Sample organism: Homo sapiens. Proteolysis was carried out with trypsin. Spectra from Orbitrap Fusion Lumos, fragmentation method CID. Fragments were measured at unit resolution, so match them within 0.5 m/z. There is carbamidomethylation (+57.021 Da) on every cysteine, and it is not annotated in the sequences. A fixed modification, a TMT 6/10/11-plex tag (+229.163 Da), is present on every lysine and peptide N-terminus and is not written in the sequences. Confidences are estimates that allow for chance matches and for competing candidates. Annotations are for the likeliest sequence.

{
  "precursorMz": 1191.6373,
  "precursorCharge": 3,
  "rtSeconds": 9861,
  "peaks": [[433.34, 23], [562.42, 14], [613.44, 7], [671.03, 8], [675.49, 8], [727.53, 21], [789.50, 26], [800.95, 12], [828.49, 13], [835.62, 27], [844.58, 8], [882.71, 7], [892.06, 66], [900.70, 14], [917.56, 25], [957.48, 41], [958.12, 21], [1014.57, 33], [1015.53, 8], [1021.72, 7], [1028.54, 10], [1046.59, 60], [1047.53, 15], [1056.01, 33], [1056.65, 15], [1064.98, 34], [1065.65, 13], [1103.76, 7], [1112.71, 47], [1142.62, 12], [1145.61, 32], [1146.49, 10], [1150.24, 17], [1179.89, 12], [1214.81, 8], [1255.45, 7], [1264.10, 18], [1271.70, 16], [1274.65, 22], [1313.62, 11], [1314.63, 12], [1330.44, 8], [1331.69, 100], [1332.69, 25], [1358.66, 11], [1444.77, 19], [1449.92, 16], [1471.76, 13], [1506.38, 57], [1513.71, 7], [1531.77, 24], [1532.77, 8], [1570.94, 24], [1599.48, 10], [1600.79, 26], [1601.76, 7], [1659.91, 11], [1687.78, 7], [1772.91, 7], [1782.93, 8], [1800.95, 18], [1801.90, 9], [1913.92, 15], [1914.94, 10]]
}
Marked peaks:
y2	433.34
y3	562.42
b4	613.44
y4	675.49
y5	789.50
b13++	800.95
b6	828.49
b14-H2O++	835.62
b14++	844.58
b15-H2O++	892.06
y6	917.56
b16++	957.48
b8	1014.57
b8 iso1	1015.53
b17++	1021.72
y7-H2O	1028.54
y7	1046.59
y7 iso1	1047.53
b18-H2O++	1056.01
b18++	1064.98
b19-H2O++	1112.71
b9	1142.62
y8	1145.61
y8 iso1	1146.49
b20++	1150.24
b21++	1214.81
b22-H2O++	1255.45
b22++	1264.10
b10	1271.70
y9	1274.65
y10-H2O	1313.62
y10-NH3	1314.63
y10	1331.69
y10 iso1	1332.69
b11	1358.66
y11	1444.77
b25++	1449.92
b12	1471.76
b26++	1506.38
y12-H2O	1513.71
y12	1531.77
y12 iso1	1532.77
b27++	1570.94
b28++	1599.48
b13	1600.79
b13 iso1	1601.76
y13	1659.91
b14	1687.78
y14	1772.91
b15-H2O	1782.93
b15	1800.95
b15 iso1	1801.90
b16	1913.92
b16 iso1	1914.94
What it could be:
* AIAQSQSVQESLESLLQSIGEVEQNLEGK | almost certain
Modified residues: only the fixed ones | Formula: C147[13C]8H260N38[15N]2O55 | Monoisotopic mass: 3571.8987 Da | Backbone bonds with an ion: 23 of 28 | From protein: Microtubule-actin cross-linking factor 1, isoforms 1/2/3/4/5 (MACF1, Q9UPN3) | Protein positions: 4110-4138 | Order not fixed by the main ion series: A1-Q4, S5-Q6, S7-V8